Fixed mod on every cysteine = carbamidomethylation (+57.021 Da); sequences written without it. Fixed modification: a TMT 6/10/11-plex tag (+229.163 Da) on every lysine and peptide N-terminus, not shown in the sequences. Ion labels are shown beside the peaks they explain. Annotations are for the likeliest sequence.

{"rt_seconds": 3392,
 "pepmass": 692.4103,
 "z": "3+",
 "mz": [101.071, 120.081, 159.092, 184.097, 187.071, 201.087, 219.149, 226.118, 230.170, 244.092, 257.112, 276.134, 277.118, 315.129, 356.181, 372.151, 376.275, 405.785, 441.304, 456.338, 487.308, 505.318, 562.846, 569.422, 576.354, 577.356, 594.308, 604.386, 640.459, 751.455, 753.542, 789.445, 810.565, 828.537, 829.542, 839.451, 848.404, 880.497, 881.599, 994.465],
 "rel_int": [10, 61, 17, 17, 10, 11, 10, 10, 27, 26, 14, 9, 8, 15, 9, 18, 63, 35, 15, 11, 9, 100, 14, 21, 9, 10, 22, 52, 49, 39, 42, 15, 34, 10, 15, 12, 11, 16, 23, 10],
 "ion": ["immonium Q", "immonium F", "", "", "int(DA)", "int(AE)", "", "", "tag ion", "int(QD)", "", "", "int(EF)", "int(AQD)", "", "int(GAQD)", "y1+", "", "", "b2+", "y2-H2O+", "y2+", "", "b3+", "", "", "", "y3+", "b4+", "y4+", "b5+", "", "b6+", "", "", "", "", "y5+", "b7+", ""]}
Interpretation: LILALGAQDAEFVEK (confident)
Modified residues: only the fixed ones; Calculated mass: 2074.2080 Da; Error: +0.5 ppm; Share of listed intensity explained: 71%; Bonds covered: 11 of 14

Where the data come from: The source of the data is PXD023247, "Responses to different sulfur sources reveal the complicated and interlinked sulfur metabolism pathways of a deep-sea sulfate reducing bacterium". The sample derives from Oceanidesulfovibrio marinus. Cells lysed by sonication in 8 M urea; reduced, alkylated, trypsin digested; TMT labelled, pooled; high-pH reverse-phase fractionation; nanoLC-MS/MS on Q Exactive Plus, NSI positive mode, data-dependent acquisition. Recorded for this sample: run type: fraction series; strain: CS1; material: cells. The proteins underwent trypsin digestion. Mass spectrometer: Q Exactive Plus. Fragmentation method: HCD.